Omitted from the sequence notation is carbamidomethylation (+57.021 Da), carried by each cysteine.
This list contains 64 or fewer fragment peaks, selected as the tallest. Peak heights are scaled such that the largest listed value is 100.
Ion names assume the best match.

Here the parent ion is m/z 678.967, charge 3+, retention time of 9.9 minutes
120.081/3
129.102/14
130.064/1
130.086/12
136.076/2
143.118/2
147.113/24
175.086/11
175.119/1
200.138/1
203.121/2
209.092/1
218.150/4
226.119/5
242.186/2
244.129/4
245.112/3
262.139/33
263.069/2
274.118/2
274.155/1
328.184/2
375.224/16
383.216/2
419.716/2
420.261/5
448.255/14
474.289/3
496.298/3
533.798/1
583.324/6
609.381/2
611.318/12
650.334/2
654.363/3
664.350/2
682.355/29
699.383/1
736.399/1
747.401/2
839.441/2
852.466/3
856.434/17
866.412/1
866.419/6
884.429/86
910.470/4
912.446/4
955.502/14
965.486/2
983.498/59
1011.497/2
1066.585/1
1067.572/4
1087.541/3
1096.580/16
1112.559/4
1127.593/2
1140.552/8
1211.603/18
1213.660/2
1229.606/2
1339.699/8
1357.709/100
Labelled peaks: y1+ = 175.12, y3+ = 383.22, y4+ = 496.30, y5+ = 609.38, y7+ = 852.47, y8+ = 983.50, y9+ = 1112.56, b2+ = 263.07
Best match: M(ox)DANSATSEEMNEIIHAR
Estimated confidence: 0.90
Could also be: none
Molecular formula: C80H131N25O33S2
Monoisotopic mass: 2033.8783 Da
Cleavages seen: 8 of 17

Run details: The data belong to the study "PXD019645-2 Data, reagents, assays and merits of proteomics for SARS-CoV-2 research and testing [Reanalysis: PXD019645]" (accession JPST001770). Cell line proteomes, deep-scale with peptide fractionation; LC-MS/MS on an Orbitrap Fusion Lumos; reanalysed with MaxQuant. Cleavage enzyme: trypsin. MS/MS acquired on Orbitrap Fusion Lumos.